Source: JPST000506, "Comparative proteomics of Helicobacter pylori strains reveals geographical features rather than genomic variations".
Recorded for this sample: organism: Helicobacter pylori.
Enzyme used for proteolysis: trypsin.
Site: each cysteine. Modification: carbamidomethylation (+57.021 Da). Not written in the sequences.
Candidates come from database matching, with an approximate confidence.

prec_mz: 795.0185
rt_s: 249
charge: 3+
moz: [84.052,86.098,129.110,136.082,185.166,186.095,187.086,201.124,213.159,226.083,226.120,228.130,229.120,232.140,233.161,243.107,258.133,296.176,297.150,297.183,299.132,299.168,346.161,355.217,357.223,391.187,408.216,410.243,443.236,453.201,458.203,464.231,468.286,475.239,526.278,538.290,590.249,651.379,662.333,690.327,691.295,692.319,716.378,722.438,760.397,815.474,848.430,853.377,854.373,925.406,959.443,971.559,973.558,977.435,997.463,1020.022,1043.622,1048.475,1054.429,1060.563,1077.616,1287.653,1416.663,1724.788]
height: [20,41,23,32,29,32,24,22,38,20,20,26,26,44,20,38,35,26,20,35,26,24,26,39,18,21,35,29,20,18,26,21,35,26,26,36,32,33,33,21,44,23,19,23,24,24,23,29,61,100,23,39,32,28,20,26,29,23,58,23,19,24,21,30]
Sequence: AWIENNDYESLAEWMAQANK (60%); else another sequence or form (40%)
Precursor neutral mass: 2382.034 Da
Peak annotations:
86.098	Imm-L/I
662.333	y6
959.443	y8-H2O
977.435	y8
1048.475	y9